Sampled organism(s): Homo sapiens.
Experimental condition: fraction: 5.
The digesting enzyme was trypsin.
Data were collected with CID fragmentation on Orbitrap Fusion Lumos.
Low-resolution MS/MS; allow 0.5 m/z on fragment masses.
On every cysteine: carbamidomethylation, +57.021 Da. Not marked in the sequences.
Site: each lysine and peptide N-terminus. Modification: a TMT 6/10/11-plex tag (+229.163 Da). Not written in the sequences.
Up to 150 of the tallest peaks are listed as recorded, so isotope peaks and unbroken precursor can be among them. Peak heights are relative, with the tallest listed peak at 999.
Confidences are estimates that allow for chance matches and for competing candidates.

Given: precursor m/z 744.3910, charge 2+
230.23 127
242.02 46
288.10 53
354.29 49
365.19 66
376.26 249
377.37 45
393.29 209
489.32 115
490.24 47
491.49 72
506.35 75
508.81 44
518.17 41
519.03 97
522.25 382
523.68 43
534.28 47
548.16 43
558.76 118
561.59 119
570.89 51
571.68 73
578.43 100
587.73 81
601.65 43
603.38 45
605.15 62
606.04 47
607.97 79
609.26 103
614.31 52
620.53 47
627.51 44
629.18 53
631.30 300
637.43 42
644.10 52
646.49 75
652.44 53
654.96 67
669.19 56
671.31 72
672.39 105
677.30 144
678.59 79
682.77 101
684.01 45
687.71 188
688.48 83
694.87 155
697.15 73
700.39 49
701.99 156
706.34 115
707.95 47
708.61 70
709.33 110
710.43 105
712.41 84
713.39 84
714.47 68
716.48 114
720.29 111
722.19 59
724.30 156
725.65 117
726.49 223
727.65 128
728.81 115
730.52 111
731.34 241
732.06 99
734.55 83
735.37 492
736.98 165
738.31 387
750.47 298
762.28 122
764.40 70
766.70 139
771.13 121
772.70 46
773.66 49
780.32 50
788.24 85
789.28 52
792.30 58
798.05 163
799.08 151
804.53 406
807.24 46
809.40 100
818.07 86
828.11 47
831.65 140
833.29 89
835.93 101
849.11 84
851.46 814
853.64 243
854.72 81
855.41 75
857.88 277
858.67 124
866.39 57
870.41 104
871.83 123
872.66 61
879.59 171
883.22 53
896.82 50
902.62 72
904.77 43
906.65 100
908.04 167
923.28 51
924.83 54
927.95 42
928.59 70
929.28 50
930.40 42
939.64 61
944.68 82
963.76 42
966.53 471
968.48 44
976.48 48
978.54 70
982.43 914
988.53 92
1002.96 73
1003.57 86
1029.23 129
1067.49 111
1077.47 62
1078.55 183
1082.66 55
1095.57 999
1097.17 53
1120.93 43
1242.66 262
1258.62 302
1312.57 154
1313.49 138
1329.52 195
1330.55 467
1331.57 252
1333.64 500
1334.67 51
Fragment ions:
506.35: y_4
637.43: y_5 +M
750.47: y_6 +L
879.59: y_7 +E
966.53: y_8 +S
1095.57: y_9 +E
522.25: b_2 +YE
609.26: b_3 +S
738.31: b_4 +E
851.46: b_5 +L
982.43: b_6 +M
1242.66: b_8 +IF
489.32: y_4-NH3
720.29: b_4-H2O
365.19: a_1
393.29: y_3 or b_1
735.37: parent-H2O^2
490.24: y_4-NH3 iso1
Suggested sequence: YESELMIFAR
Est. probability: 0.99
Competing matches: nothing close
PTMs: only the fixed ones
Chemical formula: C65[13C]4H107N14[15N]O19S
Matched intensity: 31%
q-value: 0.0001